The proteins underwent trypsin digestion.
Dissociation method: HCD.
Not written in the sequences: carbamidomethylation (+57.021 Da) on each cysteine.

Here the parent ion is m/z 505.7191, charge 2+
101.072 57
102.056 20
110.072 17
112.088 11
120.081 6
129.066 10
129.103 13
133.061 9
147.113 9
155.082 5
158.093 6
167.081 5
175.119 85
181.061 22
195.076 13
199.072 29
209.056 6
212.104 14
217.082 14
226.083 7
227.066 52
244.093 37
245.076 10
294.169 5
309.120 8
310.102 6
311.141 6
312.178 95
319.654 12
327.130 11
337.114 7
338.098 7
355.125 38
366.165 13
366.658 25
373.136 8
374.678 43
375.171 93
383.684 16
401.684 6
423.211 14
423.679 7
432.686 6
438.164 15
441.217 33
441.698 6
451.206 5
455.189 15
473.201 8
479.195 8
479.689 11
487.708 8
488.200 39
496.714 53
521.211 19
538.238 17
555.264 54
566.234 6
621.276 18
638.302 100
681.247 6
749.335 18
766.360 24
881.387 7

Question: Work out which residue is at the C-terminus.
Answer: That is arginine (R).

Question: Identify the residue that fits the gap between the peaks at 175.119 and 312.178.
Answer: Delta = 137.059; match: histidine (H) (residue mass 137.059).

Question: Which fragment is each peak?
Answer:
  175.119 y1 +R
  312.178 y2 +H
  555.264 y4 +DQ
  199.072 b2 +(pyro)-QS
  327.130 b3 +Q
  158.093 y1-NH3
  294.169 y2-H2O
  423.211 y3-NH3
  538.238 y4-NH3
  881.387 y7-H2O
  181.061 b2-H2O
  309.120 b3-H2O
  310.102 b3-NH3
  438.164 b4-H2O
  681.247 b6-H2O
  496.714 prec-H2O++
  355.125 int QED-H2O
  373.136 int QED
  101.072 immonium Q
  102.056 immonium E
  110.072 immonium H
  112.088 immonium R-NH3

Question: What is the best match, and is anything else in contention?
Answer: (pyro)-QSQEDQHR (near certain)

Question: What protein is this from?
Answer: Neuroguidin (NGDN, Q8NEJ9), residues 231 to 238.